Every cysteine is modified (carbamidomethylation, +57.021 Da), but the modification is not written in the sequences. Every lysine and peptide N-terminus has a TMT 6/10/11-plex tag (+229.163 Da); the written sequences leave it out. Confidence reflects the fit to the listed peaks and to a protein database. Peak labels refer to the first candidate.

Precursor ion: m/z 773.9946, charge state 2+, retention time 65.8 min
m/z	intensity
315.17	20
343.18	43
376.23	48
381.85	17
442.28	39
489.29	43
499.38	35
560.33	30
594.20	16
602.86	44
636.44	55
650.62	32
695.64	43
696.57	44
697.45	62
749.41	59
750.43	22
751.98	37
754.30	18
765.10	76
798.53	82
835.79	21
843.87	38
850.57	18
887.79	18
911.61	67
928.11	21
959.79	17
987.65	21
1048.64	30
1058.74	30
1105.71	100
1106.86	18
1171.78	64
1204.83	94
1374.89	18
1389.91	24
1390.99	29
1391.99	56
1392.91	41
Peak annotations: 315.17 (a1), 343.18 (b1), 376.23 (y1), 442.28 (b2), 489.29 (y2), 499.38 (b3), 560.33 (y3), 602.86 (y9 2+), 636.44 (b4), 697.45 (y4), 749.41 (b5), 750.43 (b5 isotope), 765.10 (precursor-H2O 2+), 798.53 (y5), 850.57 (b6), 911.61 (y6), 987.65 (b7), 1048.64 (y7), 1058.74 (b8), 1105.71 (y8), 1106.86 (y8 isotope), 1171.78 (b9), 1204.83 (y9)
Peptide matches:
1. IVGHLTHALK (prob. 0.99)
Modified residues: only the fixed ones
Molecular formula: C66[13C]8H125N17[15N]2O16
Calculated monoisotopic mass: 1545.9761 Da
Precursor error: -0.9 ppm
Cleavages seen: 9 of 9
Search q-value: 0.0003
Protein's organism: Homo sapiens
Measured neutral mass: 1545.975 Da
Order taken from the database: none

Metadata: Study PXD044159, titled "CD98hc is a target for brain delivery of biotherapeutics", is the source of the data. The biological material was derived from Homo sapiens. Cleavage enzyme: trypsin. MS instrument: Orbitrap Fusion | fragmentation: CID. The fragment scans are low resolution (about ±0.5 m/z).